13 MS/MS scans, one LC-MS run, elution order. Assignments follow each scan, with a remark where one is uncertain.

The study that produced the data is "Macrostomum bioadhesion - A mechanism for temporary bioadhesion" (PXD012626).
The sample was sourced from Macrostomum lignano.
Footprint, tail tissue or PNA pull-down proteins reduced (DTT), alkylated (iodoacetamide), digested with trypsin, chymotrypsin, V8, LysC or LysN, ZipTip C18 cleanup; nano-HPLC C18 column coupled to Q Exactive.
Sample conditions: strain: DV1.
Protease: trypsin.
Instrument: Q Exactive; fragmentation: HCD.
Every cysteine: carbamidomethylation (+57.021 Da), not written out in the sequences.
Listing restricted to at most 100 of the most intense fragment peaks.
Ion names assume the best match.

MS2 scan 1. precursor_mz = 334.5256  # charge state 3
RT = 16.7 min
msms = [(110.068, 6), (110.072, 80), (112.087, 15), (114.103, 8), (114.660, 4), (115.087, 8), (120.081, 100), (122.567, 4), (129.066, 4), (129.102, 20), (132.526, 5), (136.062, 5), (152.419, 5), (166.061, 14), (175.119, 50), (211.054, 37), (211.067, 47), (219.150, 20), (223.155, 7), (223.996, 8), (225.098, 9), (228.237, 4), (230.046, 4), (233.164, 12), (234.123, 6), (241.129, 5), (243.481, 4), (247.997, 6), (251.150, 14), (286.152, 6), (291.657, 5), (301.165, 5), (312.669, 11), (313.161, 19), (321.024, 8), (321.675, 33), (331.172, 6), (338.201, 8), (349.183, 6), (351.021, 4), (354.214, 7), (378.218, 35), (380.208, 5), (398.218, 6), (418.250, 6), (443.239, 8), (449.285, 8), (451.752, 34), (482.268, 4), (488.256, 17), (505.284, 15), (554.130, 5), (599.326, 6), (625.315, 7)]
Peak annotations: imm(H) at 110.072, imm(R-17) at 112.087, imm(F) at 120.081, y1 at 175.119, a2 at 219.150, int LH-28 at 223.155, int HS at 225.098, int LH at 251.150, y5-18^2+ at 312.669, y5-17^2+ at 313.161, y5^2+ at 321.675, int SSR at 331.172, y6^2+ at 378.218, int FLH at 398.218, y3 at 418.250, y7-17^2+ at 443.239, y7^2+ at 451.752, y4-17 at 488.256, y4 at 505.284, y5-17 at 625.315
Plausible peptides:
* VFLHSSRR (0.95)
PTMs: none
Mass error: -1.7 ppm
Backbone bonds with an ion: 6 of 7

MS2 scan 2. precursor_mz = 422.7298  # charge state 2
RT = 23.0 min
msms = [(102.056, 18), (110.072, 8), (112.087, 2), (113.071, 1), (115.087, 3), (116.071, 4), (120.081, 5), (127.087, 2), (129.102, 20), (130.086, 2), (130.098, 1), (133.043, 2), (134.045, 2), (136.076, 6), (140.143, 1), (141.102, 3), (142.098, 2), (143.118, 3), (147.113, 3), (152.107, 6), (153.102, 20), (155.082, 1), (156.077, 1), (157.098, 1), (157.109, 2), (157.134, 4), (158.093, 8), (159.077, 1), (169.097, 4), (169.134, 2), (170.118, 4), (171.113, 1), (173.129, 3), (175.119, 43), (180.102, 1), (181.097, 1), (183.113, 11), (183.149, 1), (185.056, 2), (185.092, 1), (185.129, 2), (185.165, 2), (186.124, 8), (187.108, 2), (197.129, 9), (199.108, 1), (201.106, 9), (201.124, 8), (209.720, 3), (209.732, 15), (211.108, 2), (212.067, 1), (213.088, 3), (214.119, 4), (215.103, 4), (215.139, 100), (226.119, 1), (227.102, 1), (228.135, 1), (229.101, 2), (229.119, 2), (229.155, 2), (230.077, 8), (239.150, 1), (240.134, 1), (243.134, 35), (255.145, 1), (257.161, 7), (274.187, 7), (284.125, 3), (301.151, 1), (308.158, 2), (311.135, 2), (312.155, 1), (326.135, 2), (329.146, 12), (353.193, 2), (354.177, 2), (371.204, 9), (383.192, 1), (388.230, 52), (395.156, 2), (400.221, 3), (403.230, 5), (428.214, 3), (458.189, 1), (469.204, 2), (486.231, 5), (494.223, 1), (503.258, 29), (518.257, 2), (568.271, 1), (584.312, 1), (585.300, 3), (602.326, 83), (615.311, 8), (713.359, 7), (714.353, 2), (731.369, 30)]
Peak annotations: imm(E) at 102.056, imm(R-17) at 112.087, y1-18 at 157.109, y1-17 at 158.093, y1 at 175.119, int NV-28 at 186.124, int VD-28 at 187.108, int EV-28 at 201.124, int EV-18 at 211.108, int NV at 214.119, int VD at 215.103, a2 at 215.139, int EV at 229.119, int DN at 230.077, b2 at 243.134, y2-17 at 257.161, y2 at 274.187, int VDN at 329.146, y3-17 at 371.204, y3 at 388.230, int VDNV at 428.214, int EVDN at 458.189, y4-17 at 486.231, y4 at 503.258, y5-18 at 584.312, y5-17 at 585.300, y5 at 602.326, y6-18 at 713.359, y6 at 731.369
Plausible peptides:
* LEVDNVR (0.98)
PTMs: none
Mass error: +0.0 ppm
Backbone bonds with an ion: 6 of 6

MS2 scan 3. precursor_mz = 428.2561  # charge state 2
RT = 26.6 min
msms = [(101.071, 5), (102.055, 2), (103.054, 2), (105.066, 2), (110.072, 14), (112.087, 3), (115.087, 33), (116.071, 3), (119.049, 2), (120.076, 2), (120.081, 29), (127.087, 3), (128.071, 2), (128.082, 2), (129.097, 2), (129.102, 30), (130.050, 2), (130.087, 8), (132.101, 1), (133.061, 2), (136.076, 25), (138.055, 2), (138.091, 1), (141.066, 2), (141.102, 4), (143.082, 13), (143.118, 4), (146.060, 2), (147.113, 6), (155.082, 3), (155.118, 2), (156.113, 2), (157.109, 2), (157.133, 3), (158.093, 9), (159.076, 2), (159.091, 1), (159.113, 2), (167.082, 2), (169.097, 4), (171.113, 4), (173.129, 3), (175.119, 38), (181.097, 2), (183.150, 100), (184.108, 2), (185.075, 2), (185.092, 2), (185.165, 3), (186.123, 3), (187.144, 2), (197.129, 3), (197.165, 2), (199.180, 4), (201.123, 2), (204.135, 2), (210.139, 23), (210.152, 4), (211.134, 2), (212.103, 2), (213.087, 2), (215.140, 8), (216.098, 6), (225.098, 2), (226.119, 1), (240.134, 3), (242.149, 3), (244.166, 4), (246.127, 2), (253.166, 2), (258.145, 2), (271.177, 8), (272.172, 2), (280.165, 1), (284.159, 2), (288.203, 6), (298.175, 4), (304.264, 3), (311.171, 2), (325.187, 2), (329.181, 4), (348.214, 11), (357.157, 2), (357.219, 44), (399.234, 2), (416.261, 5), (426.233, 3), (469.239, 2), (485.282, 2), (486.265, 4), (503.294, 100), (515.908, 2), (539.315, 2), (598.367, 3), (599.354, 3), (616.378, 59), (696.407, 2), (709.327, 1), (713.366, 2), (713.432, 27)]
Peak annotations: imm(Q) at 101.071, imm(R-17) at 112.087, a2 at 115.087, int AP-28 at 141.102, b2 at 143.082, y1-18 at 157.109, y1-17 at 158.093, int AP at 169.097, int LS-28 at 173.129, y1 at 175.119, int LS at 201.123, int SQ at 216.098, b3 at 240.134, int QL at 242.149, y2-17 at 271.177, int PLS-18 at 280.165, y2 at 288.203, int PLS at 298.175, int LSQ-18 at 311.171, int LSQ at 329.181, y6-18^2+ at 348.214, y6^2+ at 357.219, y3-17 at 399.234, y3 at 416.261, int PLSQ at 426.233, y4-18 at 485.282, y4-17 at 486.265, y4 at 503.294, int PLSQL at 539.315, y5-18 at 598.367, y5-17 at 599.354, y5 at 616.378, y6-17 at 696.407, y6 at 713.432
Plausible peptides:
* AAPLSQLR (0.95)
PTMs: none
Mass error: +0.3 ppm
Backbone bonds with an ion: 6 of 7

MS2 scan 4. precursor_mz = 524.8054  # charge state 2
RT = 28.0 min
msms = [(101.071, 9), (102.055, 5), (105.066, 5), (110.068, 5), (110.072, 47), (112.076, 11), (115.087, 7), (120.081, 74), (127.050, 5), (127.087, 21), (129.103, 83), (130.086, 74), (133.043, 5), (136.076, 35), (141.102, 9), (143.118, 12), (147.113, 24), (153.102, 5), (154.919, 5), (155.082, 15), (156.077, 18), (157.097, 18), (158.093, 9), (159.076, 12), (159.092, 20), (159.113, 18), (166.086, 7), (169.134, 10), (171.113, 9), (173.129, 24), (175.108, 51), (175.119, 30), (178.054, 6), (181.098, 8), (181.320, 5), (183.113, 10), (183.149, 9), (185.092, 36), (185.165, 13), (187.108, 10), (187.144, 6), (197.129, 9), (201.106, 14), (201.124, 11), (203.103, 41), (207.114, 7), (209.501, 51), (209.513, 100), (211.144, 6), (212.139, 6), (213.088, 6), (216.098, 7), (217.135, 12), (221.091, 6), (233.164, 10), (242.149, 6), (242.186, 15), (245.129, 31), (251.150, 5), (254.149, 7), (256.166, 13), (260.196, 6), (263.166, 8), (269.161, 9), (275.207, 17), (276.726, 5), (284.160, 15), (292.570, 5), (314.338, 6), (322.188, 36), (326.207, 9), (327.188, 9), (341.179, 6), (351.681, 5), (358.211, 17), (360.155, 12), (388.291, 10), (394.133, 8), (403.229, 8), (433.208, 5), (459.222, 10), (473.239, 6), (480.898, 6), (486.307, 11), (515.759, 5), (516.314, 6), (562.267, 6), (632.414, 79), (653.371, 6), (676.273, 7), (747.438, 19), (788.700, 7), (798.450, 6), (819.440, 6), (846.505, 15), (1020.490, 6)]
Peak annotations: imm(F) at 120.081, y1-18 at 129.103, y1-17 at 130.086, y1 at 147.113, a2 at 175.108, b2-18 at 185.092, b2 at 203.103, y2 at 275.207, b3-18 at 284.160, int PFL at 358.211, int DPF at 360.155, y3 at 388.291, int VDPF at 459.222, int DPFL at 473.239, int PFLK at 486.307, y5 at 632.414, y6 at 747.438, y7 at 846.505
Plausible peptides:
* TTVDPFLKK (0.90)
PTMs: none
Mass error: -0.2 ppm
Backbone bonds with an ion: 6 of 8

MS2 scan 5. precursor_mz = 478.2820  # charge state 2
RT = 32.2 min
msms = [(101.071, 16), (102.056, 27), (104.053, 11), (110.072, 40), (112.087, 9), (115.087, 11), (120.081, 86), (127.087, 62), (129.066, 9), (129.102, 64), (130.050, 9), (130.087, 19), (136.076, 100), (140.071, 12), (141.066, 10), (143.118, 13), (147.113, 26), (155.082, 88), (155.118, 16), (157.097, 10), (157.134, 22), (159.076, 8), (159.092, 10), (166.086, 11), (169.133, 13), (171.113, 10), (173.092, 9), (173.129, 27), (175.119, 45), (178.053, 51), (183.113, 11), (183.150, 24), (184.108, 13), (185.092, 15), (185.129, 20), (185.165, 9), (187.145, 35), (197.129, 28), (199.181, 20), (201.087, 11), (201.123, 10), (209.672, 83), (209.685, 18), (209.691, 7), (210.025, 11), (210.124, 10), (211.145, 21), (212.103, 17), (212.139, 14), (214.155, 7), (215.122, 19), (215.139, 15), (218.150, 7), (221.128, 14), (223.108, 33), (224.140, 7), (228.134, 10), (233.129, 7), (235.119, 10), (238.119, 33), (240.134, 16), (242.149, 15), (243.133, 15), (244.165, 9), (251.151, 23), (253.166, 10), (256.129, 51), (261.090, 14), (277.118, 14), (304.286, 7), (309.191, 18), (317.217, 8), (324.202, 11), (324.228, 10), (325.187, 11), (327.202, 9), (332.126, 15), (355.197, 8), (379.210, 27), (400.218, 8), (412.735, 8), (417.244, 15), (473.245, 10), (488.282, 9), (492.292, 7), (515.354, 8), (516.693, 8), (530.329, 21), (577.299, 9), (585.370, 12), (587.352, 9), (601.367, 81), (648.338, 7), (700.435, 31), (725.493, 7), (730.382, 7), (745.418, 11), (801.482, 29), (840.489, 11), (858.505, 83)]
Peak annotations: none
Plausible peptides: no reliable match

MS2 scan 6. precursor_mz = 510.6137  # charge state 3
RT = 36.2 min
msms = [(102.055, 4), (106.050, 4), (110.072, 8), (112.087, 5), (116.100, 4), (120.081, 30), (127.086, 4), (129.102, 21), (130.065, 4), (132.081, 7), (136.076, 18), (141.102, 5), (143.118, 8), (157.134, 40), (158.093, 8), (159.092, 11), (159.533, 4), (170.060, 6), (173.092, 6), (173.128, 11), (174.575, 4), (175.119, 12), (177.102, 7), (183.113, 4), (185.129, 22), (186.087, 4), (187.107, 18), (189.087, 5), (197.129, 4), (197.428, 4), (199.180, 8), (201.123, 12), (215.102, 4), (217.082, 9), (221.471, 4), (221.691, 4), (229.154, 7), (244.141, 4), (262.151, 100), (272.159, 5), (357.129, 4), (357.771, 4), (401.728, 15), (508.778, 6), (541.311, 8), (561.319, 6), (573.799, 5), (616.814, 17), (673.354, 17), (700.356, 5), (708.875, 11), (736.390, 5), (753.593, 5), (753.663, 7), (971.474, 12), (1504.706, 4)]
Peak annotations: imm(E) at 102.055, imm(R-17) at 112.087, a2 at 157.134, y1-17 at 158.093, int IS-28 at 173.128, y1 at 175.119, int IS-18 at 183.113, b2 at 185.129, int VD-28 at 187.107, int SE-28 at 189.087, int IS at 201.123, int VD at 215.102, int SE at 217.082, y2-18 at 244.141, y2 at 262.151, int AIS at 272.159, y7^2+ at 401.728, y9^2+ at 508.778, y11^2+ at 616.814, y12^2+ at 673.354, y13-17^2+ at 700.356, y13^2+ at 708.875
Plausible peptides:
* LAISEVDLGRVDSR (0.98)
PTMs: none
Mass error: -1.1 ppm
Backbone bonds with an ion: 7 of 13

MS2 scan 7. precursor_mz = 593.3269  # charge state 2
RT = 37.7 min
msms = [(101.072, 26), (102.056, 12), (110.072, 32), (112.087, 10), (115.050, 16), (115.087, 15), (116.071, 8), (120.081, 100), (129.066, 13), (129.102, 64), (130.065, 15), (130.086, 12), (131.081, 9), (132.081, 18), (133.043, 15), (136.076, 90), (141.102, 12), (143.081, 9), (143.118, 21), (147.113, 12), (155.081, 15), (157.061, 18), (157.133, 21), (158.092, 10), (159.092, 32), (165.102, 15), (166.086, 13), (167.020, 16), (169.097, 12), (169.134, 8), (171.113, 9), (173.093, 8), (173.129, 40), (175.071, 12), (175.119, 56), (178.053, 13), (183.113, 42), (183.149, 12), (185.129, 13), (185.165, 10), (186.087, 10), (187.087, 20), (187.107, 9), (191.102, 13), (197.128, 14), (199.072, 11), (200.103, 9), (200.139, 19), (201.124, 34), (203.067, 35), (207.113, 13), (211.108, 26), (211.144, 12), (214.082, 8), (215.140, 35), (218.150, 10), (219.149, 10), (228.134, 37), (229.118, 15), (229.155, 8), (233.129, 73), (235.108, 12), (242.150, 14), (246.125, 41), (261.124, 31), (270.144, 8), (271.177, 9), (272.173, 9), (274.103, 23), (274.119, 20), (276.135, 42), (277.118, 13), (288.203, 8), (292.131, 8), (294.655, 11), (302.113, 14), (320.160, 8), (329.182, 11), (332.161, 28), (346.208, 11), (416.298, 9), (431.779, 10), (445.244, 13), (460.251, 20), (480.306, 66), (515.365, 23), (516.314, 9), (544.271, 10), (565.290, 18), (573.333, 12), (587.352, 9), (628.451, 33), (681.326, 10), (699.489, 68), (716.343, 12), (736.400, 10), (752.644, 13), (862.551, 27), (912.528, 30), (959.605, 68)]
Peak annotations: a2 at 101.072, imm(E) at 102.056, b2 at 129.066, y1-18 at 129.102, y1-17 at 130.086, y1 at 147.113, y2-18 at 200.139, y2-17 at 201.124, y2 at 218.150, b3 at 242.150, y3-17 at 329.182, y3 at 346.208, y5 at 516.314, y6 at 587.352
Plausible peptides:
* GALDELAAVQAK (0.90)
PTMs: none
Mass error: -0.7 ppm
Backbone bonds with an ion: 7 of 11
Probably co-isolated: LNPYALVLKR (2+), giving y1 at 175.119, b2 at 228.134, y3 at 416.298, y4 at 515.365, y5 at 628.451, y6 at 699.489, y7 at 862.551, y8 at 959.605

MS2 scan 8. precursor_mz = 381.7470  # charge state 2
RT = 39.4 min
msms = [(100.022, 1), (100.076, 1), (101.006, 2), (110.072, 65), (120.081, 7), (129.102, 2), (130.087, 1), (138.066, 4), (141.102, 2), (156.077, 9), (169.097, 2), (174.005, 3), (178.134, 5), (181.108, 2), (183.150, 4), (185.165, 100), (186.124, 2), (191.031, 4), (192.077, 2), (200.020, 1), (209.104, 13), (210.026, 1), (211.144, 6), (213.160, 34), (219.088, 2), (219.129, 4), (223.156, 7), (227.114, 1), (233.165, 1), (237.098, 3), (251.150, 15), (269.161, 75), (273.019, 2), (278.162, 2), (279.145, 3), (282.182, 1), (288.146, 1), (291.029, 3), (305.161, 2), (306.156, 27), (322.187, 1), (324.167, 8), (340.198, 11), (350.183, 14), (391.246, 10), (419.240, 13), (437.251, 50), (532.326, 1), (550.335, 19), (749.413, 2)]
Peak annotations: none
Plausible peptides: unidentified

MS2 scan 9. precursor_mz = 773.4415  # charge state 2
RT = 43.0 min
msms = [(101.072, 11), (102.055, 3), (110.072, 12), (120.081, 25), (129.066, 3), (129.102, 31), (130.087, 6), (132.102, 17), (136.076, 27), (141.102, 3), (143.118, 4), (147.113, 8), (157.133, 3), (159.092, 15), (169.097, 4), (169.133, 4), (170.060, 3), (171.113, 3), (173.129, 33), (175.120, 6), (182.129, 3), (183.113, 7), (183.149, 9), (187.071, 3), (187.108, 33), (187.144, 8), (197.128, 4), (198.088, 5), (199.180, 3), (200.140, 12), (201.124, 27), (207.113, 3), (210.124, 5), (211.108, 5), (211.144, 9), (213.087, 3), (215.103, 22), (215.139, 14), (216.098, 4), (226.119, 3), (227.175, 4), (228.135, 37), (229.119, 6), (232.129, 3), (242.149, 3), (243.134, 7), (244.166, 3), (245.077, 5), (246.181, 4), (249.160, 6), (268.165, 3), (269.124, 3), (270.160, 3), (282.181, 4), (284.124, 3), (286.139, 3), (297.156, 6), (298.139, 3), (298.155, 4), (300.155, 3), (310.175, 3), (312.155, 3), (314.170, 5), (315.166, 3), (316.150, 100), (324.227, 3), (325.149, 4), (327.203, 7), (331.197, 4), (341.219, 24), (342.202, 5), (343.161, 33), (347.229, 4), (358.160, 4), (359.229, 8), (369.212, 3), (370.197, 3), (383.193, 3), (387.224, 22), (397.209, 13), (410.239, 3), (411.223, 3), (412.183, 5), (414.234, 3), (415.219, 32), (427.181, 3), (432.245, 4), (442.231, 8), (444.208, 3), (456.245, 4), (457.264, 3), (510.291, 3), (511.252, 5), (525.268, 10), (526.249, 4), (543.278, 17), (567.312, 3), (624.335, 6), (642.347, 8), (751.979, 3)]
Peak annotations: none
Plausible peptides: none found

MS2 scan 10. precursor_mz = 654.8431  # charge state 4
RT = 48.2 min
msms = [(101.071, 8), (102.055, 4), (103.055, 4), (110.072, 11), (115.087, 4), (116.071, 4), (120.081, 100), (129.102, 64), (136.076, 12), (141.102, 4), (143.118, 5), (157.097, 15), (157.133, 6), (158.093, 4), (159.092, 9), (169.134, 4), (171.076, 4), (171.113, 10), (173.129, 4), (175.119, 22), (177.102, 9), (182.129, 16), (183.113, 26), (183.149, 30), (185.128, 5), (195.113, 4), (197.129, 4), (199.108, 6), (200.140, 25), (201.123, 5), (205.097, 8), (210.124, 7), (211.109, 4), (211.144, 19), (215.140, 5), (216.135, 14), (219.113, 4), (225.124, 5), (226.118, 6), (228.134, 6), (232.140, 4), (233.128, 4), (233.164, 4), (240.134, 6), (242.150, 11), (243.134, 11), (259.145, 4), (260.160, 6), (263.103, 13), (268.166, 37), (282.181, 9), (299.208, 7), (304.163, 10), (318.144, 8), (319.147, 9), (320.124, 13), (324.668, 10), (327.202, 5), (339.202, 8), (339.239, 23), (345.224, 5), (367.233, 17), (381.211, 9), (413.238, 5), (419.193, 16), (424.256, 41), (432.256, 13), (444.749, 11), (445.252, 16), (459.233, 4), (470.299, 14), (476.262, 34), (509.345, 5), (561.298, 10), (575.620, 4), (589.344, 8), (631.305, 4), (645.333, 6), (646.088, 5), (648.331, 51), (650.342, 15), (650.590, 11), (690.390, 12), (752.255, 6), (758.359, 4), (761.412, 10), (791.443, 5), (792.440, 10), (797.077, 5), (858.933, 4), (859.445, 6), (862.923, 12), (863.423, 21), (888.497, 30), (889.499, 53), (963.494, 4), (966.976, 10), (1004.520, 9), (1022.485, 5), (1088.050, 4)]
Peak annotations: none
Plausible peptides: not identified

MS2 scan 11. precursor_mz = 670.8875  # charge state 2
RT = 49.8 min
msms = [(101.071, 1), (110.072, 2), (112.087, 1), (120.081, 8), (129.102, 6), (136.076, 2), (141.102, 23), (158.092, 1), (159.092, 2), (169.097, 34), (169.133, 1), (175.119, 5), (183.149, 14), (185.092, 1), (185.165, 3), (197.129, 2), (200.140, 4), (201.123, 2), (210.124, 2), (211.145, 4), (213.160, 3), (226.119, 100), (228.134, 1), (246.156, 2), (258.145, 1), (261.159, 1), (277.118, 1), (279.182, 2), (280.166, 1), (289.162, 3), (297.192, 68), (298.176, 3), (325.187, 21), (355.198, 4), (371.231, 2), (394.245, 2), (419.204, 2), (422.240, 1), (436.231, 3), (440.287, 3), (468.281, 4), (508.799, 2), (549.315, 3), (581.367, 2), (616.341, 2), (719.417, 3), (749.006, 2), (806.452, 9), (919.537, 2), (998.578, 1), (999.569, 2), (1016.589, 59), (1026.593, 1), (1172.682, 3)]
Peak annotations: none
Plausible peptides: not identified

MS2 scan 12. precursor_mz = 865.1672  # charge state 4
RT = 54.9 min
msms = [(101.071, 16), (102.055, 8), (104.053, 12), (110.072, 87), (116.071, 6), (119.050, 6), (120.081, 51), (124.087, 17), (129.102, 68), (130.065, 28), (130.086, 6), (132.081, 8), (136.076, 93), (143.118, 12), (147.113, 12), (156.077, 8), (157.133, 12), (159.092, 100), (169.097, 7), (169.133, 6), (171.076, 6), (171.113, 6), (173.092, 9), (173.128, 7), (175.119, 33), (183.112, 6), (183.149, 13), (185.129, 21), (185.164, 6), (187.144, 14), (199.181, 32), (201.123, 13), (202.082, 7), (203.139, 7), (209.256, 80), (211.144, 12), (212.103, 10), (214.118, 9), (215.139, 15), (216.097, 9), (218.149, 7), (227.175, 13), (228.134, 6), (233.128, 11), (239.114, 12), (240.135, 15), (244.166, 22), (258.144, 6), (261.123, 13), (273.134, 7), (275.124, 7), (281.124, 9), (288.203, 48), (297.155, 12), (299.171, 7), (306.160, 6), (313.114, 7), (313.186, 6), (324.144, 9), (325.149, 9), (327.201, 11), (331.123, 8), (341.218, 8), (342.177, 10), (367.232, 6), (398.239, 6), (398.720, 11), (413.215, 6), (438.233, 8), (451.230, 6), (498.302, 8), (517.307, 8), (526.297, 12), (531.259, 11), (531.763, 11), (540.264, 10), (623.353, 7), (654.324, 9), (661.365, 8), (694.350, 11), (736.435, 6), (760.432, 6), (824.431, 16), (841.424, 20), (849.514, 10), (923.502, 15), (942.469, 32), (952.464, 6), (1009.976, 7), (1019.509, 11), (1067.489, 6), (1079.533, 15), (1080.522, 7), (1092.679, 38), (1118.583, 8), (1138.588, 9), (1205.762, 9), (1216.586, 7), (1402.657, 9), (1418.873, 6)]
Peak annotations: none
Plausible peptides: not identified

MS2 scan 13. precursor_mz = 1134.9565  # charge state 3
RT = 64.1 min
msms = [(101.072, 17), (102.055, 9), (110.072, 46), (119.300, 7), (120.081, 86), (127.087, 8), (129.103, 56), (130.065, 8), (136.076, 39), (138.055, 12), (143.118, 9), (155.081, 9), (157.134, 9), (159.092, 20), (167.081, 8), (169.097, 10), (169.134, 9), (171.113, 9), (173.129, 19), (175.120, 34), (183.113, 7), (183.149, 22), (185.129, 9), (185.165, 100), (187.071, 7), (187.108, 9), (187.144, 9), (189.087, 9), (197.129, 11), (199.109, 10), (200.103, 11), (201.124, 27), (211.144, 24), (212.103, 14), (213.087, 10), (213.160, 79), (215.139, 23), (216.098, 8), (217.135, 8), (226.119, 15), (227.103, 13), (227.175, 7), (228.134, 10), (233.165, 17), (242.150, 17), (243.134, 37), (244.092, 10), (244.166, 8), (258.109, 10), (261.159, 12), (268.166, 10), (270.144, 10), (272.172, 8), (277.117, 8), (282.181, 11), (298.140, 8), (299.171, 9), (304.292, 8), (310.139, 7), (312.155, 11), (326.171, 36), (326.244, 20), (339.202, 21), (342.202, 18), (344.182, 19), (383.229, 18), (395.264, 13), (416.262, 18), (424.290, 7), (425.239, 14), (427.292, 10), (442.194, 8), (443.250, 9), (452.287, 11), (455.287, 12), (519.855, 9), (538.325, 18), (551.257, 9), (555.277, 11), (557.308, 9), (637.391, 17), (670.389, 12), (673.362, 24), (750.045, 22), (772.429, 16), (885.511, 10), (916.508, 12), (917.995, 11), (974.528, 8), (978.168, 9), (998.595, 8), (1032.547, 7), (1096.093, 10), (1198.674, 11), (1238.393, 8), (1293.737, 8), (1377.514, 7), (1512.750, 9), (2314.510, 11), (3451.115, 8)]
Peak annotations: imm(Q) at 101.072, imm(E) at 102.055, imm(H) at 110.072, y1 at 175.120, a2 at 185.165, b2 at 213.160, int GLA at 242.150, int NIA at 299.171, int LET-18 at 326.171, b3 at 326.244, int VLE at 342.202, int LET at 344.182, y4 at 416.262, a4 at 427.292, int VLET at 443.250, b4 at 455.287, b5-18 at 538.325, b6-18 at 637.391, y6 at 673.362, y7 at 772.429, y8 at 885.511, y17^2+ at 917.995, y18^2+ at 974.528, y9 at 998.595, y21^2+ at 1096.093, y11 at 1198.674, y12-18 at 1293.737
Plausible peptides:
* LVLETVSGQSVVGSVLHTNGNIAEILVQEGLAR (0.90)
PTMs: none
Mass error: -1.2 ppm
Backbone bonds with an ion: 13 of 32